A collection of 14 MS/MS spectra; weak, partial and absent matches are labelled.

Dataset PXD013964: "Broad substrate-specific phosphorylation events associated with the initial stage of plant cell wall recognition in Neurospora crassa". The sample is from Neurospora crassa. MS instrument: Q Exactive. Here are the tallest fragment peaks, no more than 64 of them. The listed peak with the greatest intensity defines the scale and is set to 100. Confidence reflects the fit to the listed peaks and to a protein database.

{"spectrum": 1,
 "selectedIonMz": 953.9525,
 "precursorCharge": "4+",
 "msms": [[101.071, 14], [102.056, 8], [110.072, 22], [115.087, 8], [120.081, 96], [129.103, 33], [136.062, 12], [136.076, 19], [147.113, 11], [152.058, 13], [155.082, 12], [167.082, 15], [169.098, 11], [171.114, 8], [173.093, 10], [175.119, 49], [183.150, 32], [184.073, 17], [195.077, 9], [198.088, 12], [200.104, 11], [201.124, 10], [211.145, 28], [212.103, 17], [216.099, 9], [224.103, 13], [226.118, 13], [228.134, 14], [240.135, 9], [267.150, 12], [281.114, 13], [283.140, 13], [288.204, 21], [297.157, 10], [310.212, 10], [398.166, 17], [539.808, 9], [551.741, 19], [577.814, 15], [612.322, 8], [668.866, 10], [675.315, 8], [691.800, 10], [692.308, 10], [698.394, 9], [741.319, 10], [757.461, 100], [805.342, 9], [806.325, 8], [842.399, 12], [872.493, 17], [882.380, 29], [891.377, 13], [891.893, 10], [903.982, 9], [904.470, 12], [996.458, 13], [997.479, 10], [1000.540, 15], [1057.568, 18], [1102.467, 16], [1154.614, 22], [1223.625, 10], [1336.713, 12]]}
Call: no peptide assigned
Observed mass: 3811.781 Da

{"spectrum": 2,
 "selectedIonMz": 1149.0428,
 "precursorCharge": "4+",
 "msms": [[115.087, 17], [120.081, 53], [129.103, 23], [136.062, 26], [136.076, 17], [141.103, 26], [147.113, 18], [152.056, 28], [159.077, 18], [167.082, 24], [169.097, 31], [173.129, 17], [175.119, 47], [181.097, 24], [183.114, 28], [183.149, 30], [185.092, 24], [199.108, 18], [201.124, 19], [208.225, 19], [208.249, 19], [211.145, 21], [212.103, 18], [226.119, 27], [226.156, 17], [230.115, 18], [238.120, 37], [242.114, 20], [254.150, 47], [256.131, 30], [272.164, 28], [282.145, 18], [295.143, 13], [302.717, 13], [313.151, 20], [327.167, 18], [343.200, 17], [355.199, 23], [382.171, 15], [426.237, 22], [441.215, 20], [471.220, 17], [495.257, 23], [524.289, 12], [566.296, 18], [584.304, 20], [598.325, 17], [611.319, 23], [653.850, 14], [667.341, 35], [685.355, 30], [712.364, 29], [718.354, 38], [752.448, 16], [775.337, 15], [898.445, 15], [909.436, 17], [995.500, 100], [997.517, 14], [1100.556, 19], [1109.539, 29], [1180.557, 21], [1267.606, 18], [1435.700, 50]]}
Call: unidentified
Observed mass: 4592.142 Da

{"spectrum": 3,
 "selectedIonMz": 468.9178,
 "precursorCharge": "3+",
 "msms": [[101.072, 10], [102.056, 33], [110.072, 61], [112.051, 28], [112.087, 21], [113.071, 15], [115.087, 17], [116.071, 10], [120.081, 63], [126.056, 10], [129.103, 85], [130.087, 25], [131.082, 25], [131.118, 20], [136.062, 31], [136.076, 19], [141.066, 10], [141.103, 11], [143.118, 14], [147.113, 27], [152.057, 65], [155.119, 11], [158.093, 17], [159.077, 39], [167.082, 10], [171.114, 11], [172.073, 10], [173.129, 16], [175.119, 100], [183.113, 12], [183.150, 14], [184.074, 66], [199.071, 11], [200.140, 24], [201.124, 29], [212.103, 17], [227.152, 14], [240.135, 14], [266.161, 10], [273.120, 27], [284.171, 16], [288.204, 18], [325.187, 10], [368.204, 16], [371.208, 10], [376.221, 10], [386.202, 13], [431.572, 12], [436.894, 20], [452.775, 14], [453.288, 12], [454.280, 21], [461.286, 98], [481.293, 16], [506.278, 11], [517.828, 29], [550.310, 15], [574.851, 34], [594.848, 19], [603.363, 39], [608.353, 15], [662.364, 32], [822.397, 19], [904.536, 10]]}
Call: TGNLPTRLPS(+79.97)LR (prob. 95%)
Precursor mass error: +2.1 ppm; Cleavages seen: 5 of 11; Observed mass: 1403.732 Da
Labelled peaks:
y1: 175.119
y2: 288.204
b2: 159.077
b3: 273.120
b4: 386.202
y1-NH3: 158.093
y4-H3PO4: 454.280
y8-H3PO4 2+: 461.286
y9-H3PO4 2+: 517.828
y10-H3PO4 2+: 574.851
y11-H3PO4 2+: 603.363
b2-H2O: 141.066
a2: 131.082
NLP internal: 325.187
immonium R-NH3: 112.087

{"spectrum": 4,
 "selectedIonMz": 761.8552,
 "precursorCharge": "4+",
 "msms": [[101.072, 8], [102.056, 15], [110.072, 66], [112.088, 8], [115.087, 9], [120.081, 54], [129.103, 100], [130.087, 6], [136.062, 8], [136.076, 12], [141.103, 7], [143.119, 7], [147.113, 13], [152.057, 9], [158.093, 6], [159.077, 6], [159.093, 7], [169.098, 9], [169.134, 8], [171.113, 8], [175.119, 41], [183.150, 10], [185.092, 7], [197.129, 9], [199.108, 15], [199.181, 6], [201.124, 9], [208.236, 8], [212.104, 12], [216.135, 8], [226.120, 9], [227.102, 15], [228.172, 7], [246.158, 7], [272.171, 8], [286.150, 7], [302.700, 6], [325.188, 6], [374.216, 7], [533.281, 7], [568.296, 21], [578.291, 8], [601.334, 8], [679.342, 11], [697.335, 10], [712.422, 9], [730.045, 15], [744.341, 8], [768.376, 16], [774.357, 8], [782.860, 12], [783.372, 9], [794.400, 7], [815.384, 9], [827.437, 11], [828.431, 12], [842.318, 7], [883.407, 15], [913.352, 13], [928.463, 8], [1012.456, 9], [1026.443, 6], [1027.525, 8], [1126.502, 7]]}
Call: RES(+79.97)FNGAAIVKPEPNLNNEDAEGHQAR as its M+1 isotope (prob. 95%)
Cleavages seen: 14 of 26; Observed mass: 3043.392 Da (M+1 peak)
Labelled peaks:
y1: 175.119
y2: 246.158
y3: 374.216
y5: 568.296
y6: 697.335
y7: 768.376
y8: 883.407
y9: 1012.456
y10: 1126.502
y14 2+: 782.860
b2: 286.150
b7: 842.318
b8: 913.352
b9: 1026.443
y1-NH3: 158.093
y6-H2O: 679.342
y14-NH3 2+: 774.357
b7-H3PO4: 744.341
b9-H3PO4: 928.463
b10-H3PO4: 1027.525
PE-CO internal: 199.108
PN internal: 212.104
PE internal: 227.102
VK internal: 228.172
PNL internal: 325.188
immonium Q: 101.072
immonium E: 102.056
immonium H: 110.072
immonium R-NH3: 112.088
immonium F: 120.081
y14 2+ isotope: 783.372

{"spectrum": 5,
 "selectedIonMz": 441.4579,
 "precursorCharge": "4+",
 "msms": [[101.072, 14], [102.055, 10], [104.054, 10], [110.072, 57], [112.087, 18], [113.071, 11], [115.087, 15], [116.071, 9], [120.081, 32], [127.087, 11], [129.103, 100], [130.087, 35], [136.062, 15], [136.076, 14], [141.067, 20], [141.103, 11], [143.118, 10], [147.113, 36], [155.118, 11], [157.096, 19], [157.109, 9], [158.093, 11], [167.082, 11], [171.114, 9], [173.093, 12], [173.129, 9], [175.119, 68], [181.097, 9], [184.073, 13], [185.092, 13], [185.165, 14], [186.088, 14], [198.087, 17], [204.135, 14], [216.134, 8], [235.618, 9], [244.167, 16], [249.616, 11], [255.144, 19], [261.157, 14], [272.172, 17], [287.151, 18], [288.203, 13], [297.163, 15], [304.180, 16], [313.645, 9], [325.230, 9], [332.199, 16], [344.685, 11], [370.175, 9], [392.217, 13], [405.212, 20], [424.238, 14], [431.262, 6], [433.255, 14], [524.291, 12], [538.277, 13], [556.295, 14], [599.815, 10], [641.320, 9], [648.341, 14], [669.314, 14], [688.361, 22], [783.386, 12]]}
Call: T(+79.97)GGATPSHASKPSVGGSGK (prob. 55%); TGGAT(+79.97)PSHASKPSVGGSGK (prob. 45%)
Too few site-determining ions to place the modification firmly.
Observed mass: 1761.802 Da
Labelled peaks under the best match:
y1: 147.113
y2: 204.135
y5: 405.212
y8: 688.361
y8 2+: 344.685
y12 2+: 556.295
y13 2+: 599.815
y14 2+: 648.341
y1-H2O: 129.103
y1-NH3: 130.087
y7-H2O 2+: 287.151
b2-H3PO4: 141.067
b3-H3PO4: 198.087
b5-H3PO4: 370.175
GGA internal: 186.088
HASK internal: 424.238
immonium H: 110.072

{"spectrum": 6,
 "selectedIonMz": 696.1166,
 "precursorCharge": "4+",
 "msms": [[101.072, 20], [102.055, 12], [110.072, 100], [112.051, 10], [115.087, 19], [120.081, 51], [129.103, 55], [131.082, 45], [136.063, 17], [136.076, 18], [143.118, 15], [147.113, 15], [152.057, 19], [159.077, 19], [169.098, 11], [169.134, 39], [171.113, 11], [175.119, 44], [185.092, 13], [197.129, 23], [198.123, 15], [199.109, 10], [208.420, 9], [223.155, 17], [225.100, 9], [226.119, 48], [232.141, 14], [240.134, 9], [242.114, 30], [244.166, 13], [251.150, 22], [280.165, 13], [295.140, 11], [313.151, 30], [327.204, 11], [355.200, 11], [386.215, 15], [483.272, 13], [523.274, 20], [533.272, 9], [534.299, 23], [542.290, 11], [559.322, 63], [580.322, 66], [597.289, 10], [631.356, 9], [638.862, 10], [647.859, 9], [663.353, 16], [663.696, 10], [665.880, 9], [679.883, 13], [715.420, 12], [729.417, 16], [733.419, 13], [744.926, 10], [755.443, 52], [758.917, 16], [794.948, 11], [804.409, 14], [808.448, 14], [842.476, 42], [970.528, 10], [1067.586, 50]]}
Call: no confident match
Observed mass: 2780.437 Da

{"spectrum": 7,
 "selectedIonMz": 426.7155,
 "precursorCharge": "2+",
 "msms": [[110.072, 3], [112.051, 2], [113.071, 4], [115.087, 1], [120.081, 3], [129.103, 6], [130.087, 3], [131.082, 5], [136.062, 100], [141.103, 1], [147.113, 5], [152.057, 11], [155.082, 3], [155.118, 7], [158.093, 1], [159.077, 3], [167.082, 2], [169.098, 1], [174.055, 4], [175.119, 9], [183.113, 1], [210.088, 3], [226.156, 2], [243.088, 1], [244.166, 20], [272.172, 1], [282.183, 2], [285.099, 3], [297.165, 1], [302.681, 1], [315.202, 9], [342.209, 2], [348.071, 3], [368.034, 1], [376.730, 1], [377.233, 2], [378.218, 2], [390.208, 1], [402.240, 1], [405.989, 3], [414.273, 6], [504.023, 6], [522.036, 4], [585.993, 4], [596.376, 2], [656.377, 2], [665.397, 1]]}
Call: ASS(+79.97)IVAPK (prob. 90%); AS(+79.97)SIVAPK (prob. 5%)
Too few site-determining ions to place the modification firmly.
Precursor mass error: +1.2 ppm; Cleavages seen: 5 of 7; Observed mass: 851.416 Da
Labelled peaks under the best match:
y1: 147.113
y2: 244.166
y3: 315.202
y4: 414.273
b2: 159.077
y1-H2O: 129.103
y1-NH3: 130.087
y2-H2O: 226.156
y6-H3PO4: 596.376
y7-H3PO4 2+: 342.209
a2: 131.082

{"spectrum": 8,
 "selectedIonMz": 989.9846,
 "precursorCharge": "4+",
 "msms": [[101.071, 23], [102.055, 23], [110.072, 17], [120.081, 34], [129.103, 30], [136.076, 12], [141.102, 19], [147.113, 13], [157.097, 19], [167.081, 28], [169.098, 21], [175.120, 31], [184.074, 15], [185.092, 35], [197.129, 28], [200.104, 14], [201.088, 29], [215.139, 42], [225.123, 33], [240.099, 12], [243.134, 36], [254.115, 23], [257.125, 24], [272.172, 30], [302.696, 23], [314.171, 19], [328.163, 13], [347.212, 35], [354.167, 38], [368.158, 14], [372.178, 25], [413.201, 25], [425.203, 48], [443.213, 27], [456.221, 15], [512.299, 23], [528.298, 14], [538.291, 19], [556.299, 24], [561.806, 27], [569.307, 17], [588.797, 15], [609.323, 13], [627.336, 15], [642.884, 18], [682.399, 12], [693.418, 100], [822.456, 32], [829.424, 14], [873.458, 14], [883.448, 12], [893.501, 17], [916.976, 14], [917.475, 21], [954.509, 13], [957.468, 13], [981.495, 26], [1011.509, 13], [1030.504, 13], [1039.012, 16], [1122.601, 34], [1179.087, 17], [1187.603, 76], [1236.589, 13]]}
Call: no reliable match
Observed mass: 3955.909 Da

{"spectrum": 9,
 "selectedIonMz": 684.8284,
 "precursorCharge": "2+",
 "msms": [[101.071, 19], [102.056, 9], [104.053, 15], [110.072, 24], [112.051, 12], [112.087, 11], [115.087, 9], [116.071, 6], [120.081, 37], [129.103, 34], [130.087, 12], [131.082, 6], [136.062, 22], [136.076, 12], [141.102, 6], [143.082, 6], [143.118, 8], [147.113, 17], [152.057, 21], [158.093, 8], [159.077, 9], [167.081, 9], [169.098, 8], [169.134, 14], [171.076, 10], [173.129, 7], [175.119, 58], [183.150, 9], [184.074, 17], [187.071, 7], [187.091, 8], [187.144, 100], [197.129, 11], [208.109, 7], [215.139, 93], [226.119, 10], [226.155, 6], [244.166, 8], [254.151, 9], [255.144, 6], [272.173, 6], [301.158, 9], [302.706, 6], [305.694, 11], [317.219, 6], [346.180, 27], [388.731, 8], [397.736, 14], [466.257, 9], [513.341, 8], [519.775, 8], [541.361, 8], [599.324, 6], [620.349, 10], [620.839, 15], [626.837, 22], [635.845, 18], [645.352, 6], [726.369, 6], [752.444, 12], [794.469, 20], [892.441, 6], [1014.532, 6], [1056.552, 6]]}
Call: TIMMPSS(+79.97)PIRR (prob. 75%); TIMMPS(+79.97)SPIRR (prob. 20%)
Too few site-determining ions to place the modification firmly.
Observed mass: 1367.642 Da
Labelled peaks under the best match:
y1: 175.119
y4: 541.361
y7: 892.441
b2: 215.139
b3: 346.180
y1-NH3: 158.093
y5-H3PO4 2+: 305.694
y7-H3PO4: 794.469
y7-H3PO4 2+: 397.736
y9-H3PO4: 1056.552
b2-H2O: 197.129
a2: 187.144
prec-H3PO4 2+: 635.845
immonium M: 104.053
immonium R-NH3: 112.087

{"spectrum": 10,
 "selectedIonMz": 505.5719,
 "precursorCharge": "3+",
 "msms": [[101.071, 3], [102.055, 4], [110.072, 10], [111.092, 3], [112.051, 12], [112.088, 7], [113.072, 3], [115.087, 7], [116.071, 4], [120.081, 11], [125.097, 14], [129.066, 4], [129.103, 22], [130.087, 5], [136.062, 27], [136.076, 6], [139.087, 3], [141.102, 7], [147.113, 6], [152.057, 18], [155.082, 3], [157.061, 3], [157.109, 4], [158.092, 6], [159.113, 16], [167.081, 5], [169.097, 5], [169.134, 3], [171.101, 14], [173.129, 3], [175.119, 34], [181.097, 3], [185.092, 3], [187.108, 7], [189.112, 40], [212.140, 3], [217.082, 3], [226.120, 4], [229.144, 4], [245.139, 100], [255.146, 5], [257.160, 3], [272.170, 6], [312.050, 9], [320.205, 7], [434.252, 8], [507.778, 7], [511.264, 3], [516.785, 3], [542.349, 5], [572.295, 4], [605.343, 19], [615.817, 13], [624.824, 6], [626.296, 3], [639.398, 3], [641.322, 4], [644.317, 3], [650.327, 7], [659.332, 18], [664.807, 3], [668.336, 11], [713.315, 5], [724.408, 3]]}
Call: VSSESPRS(+79.97)PSFVR (prob. 65%); VSSES(+79.97)PRSPSFVR (prob. 30%)
Too few site-determining ions to place the modification firmly.
Observed mass: 1513.694 Da
Labelled peaks under the best match:
y1: 175.119
y5: 605.343
y11 2+: 664.807
b2: 187.108
y1-H2O: 157.109
y1-NH3: 158.092
y2-NH3: 257.160
y9-H3PO4 2+: 507.778
y11-H3PO4 2+: 615.817
y12-H3PO4 2+: 659.332
b2-H2O: 169.097
b11-H3PO4 2+: 572.295
a2: 159.113
immonium E: 102.055
immonium R-NH3: 112.088
immonium F: 120.081

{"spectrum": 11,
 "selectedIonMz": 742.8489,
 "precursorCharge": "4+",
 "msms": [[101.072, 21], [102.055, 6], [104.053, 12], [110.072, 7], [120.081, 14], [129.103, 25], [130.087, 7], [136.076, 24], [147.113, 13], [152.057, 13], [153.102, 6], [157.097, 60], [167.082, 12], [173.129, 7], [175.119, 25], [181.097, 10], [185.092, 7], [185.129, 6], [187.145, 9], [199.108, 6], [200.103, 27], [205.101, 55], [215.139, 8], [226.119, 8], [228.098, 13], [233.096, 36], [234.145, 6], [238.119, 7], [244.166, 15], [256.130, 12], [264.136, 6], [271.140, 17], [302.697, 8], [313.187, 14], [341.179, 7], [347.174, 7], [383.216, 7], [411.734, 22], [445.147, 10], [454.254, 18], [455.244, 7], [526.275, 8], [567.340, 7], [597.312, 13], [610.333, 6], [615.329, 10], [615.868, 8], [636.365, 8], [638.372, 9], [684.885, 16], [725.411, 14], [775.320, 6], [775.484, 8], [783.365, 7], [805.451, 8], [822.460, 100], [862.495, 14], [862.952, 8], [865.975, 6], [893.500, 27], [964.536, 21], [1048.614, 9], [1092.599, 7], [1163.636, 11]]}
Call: unknown
Observed mass: 2967.366 Da

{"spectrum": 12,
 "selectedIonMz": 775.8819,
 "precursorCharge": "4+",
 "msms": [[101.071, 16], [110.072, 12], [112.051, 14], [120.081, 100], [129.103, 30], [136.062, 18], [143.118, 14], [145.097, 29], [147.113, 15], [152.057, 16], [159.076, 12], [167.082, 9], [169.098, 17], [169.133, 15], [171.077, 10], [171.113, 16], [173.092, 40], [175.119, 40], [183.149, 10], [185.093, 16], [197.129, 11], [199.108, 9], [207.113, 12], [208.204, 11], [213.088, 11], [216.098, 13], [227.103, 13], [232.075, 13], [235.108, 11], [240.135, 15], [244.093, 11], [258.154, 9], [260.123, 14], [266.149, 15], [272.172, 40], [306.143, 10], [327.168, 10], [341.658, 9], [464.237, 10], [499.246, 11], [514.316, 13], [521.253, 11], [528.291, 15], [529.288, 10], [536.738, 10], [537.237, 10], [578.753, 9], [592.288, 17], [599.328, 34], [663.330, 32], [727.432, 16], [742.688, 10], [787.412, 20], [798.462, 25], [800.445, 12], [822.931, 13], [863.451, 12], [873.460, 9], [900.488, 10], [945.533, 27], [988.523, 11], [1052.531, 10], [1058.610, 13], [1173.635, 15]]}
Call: no peptide assigned
Observed mass: 3099.498 Da

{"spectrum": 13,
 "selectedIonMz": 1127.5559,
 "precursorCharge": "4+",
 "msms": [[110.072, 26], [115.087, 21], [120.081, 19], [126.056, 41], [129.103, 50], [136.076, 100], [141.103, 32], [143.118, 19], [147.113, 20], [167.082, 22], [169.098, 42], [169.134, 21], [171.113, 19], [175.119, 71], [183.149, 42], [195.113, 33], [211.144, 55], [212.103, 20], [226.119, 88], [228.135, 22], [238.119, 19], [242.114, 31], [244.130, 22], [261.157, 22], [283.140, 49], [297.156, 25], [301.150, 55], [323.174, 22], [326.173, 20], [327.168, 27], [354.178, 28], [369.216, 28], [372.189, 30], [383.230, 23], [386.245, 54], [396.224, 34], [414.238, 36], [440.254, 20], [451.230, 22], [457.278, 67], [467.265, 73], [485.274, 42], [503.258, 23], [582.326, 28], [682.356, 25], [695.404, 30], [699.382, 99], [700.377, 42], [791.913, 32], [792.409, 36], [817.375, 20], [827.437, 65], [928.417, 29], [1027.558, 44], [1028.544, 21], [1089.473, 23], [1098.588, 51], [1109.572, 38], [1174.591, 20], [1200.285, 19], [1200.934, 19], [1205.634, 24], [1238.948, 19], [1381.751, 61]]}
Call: no peptide assigned
Observed mass: 4506.194 Da

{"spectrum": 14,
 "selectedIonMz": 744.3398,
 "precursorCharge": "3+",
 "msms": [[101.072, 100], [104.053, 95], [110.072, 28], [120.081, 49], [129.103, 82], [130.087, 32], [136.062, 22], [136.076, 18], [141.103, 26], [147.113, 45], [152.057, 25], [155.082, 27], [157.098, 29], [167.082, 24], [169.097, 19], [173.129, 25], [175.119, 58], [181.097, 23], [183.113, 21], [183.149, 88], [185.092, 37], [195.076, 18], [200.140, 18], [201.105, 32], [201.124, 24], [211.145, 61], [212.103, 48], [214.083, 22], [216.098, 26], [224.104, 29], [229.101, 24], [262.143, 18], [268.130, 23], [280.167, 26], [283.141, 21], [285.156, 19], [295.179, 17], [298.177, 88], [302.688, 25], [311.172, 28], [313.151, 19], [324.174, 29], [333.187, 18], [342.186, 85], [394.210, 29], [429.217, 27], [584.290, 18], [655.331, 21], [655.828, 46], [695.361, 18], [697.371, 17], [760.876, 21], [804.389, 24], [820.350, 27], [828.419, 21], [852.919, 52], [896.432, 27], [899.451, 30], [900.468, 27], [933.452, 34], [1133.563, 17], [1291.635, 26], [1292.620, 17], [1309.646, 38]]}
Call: MPLSPSTQGTSIISRDS(+79.97)MDK (prob. 50%); MPLSPSTQGTSIIS(+79.97)RDSMDK (prob. 35%); MPLSPST(+79.97)QGTSIISRDSMDK (prob. 5%)
Too few site-determining ions to place the modification firmly.
Observed mass: 2229.998 Da
Labelled peaks under the best match:
y1: 147.113
y2: 262.143
b2: 229.101
b3: 342.186
b4: 429.217
y1-H2O: 129.103
y1-NH3: 130.087
y7-H3PO4: 820.350
y8-H3PO4: 933.452
y10-H3PO4: 1133.563
y12-H3PO4: 1291.635
y14-H3PO4 2+: 760.876
y15-H3PO4 2+: 804.389
y16-H3PO4 2+: 852.919
y17-H3PO4 2+: 896.432
b3-H2O: 324.174
a2: 201.105
PLS-H2O internal: 280.167
PLS internal: 298.177
immonium Q: 101.072
immonium M: 104.053
y12-H3PO4 isotope: 1292.620